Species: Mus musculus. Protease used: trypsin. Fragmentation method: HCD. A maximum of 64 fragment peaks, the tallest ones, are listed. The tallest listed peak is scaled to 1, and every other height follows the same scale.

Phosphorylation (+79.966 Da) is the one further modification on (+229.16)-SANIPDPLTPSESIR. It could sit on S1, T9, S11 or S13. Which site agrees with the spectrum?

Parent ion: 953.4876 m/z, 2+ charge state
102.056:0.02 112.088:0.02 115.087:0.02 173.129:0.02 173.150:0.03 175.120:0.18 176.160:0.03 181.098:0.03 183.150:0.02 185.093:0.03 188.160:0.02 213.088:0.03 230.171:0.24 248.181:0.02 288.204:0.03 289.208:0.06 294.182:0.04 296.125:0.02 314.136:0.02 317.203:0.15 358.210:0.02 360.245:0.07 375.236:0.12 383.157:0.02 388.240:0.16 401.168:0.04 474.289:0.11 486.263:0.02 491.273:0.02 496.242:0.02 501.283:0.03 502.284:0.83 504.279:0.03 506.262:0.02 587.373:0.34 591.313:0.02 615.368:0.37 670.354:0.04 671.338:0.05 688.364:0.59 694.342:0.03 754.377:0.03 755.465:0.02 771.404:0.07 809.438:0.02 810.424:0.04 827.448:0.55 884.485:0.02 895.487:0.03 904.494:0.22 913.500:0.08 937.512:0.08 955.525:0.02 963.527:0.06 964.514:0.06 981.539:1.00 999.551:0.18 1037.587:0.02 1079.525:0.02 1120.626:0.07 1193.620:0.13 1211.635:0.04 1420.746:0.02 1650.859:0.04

A fit to y5 at 591.313 and y6 at 688.364 is obtained with T9 and not with S11. A modification at T9 accounts for y3 at 375.236, y4 at 504.279 and y6 at 688.364, whereas one at S13 does not. Take b3 at 502.284, b4 at 615.368 and b6 at 827.448: this evidence fits T9 and not S1. It is on T9, making the peptide (+229.16)-SANIPDPLT(+79.97)PSESIR.

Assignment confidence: high, 99%
Annotation:
175.120 → y1
288.204 → y2
375.236 → y3
504.279 → y4
591.313 → y5
688.364 → y6
1079.525 → y9
317.203 → b1
388.240 → b2
502.284 → b3
615.368 → b4
827.448 → b6
1037.587 → b8
358.210 → y3-NH3
486.263 → y4-H2O
670.354 → y6-H2O
671.338 → y6-NH3
771.404 → y7-H3PO4
884.485 → y8-H3PO4
981.539 → y9-H3PO4
491.273 → y9-H3PO4²⁺
1193.620 → y11-H3PO4
1420.746 → y13-H3PO4
809.438 → b6-H2O
810.424 → b6-NH3
1120.626 → b9-H3PO4
289.208 → a1
360.245 → a2
474.289 → a3
587.373 → a4
904.494 → parent-H3PO4²⁺
185.093 → internal PS
213.088 → internal PD
296.125 → internal PSE-H2O
314.136 → internal PSE
401.168 → internal PSES
102.056 → imm(E)
112.088 → imm(R-NH3)
230.171 → whole tag